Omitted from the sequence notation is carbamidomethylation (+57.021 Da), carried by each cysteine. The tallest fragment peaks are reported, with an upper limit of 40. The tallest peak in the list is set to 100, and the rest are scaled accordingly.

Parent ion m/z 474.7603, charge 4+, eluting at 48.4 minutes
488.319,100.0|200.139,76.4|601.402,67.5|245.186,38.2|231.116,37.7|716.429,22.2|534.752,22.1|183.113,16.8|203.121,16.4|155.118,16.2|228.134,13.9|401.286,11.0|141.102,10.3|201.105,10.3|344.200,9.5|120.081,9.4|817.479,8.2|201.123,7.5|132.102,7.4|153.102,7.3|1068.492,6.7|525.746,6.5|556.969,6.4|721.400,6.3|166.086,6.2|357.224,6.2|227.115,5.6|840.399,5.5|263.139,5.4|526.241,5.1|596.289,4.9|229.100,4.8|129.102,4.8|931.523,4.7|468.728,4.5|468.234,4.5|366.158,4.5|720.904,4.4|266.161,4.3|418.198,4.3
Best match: NLPMHKMINTDLSRIL (almost certain)
Elemental formula: C82H142N24O23S2
Monoisotopic mass: 1895.0121 Da
Bonds covered: 10 of 15
Protein: Large ribosomal subunit protein uL4 (RPL4, P36578)
Taxon: Homo sapiens
Residues whose order the peaks leave open: N1-L2, P3-M4, H5-I8
Labelled peaks:
488.319,100.0 y4+|200.139,76.4 a2+|601.402,67.5 y5+|245.186,38.2 y2+|231.116,37.7 n/a|716.429,22.2 y6+|534.752,22.1 n/a|183.113,16.8 LS-H2O internal|203.121,16.4 n/a|155.118,16.2 n/a|228.134,13.9 b2+|401.286,11.0 y3+|141.102,10.3 n/a|201.105,10.3 PM-CO internal|344.200,9.5 n/a|120.081,9.4 n/a|817.479,8.2 y7+|201.123,7.5 LS internal|132.102,7.4 y1+|153.102,7.3 n/a|1068.492,6.7 n/a|525.746,6.5 n/a|556.969,6.4 y14+++|721.400,6.3 y12++ M+1|166.086,6.2 n/a|357.224,6.2 LSR internal|227.115,5.6 n/a|840.399,5.5 n/a|263.139,5.4 n/a|526.241,5.1 n/a|596.289,4.9 n/a|229.100,4.8 PM internal|129.102,4.8 n/a|931.523,4.7 y8+|468.728,4.5 n/a|468.234,4.5 n/a|366.158,4.5 PMH internal|720.904,4.4 y12++|266.161,4.3 HK internal|418.198,4.3 b7-NH3++

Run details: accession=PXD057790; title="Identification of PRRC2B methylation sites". The specimen is from Homo sapiens. Experimental condition: strain: HEK 293T; extract: chymotrypsin digest. The sample was digested using chymotrypsin. Mass spectrometer Q Exactive, fragmentation HCD.